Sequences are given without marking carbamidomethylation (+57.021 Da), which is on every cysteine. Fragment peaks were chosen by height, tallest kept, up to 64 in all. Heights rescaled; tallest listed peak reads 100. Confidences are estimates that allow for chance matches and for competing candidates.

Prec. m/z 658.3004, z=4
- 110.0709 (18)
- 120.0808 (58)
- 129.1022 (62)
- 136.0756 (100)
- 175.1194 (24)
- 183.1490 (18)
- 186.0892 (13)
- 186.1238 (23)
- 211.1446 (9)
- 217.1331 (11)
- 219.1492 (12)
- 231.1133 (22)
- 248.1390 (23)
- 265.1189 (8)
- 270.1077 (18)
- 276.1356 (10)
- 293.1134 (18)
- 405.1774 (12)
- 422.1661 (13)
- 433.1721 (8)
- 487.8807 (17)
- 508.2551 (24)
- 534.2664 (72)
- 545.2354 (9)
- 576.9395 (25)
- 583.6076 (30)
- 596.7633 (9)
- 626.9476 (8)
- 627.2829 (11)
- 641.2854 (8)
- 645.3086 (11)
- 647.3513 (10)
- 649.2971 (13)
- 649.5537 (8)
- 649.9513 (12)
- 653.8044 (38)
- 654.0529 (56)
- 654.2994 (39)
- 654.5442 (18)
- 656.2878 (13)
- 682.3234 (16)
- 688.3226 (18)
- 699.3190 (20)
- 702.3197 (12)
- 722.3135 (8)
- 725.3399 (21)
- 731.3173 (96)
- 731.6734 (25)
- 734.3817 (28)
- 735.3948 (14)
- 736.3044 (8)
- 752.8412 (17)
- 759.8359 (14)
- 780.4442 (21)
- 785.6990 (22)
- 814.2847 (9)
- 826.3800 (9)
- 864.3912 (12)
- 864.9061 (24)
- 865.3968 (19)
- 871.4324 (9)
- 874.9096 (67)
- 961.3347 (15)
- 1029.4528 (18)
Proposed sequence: QFYEEGKPFTCLDGSHSIPFDR
Conf.: 90%
Monoisotopic mass: 2629.1907 Da
Precursor error: -6.9 ppm
Intensity explained: 58%
Bond coverage: 13 of 21
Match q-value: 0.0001
Measured neutral mass: 2629.172 Da
Order not fixed by the main ion series: Q1-F2, Y3-E4, G6-K7, C11-D13, G14-S15, P19-D21
Fragment matches:
175.1194 → y(1) +R
534.2664 → y(4) +PFD
647.3513 → y(5) +I
734.3817 → y(6) +S
871.4324 → y(7) +H
508.2551 → y(9)++ +GS
702.3197 → y(12)++ +CLD
752.8412 → y(13)++ +T
826.3800 → y(14)++ +F
874.9096 → y(15)++ +P
583.6076 → y(15)+++
645.3086 → y(17)+++ +GK
688.3226 → y(18)+++ +E
785.6990 → y(20)+++ +YE
276.1356 → b(2) +QF
422.1661 → b(3)-NH3
736.3044 → b(6)-H2O
864.3912 → b(7)-H2O
248.1390 → a(2)
653.8044 → parent-H2O++++
654.0529 → parent-NH3++++
183.1490 → int IP-CO
186.1238 → int GK
211.1446 → int IP
265.1189 → int YE-CO
293.1134 → int YE
110.0709 → immonium H
120.0808 → immonium F
136.0756 → immonium Y
654.2994 → parent-NH3++++ isotope
654.5442 → parent-NH3++++ 2nd isotope

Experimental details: Species of origin: Scophthalmus maximus. Recorded for this sample: material: liver lipid droplets; time: 48 hours post-injection; treatment: PBS injection (control). Proteins were cut into peptides with trypsin. Instrument used: Q Exactive HF. Fragmentation used: HCD.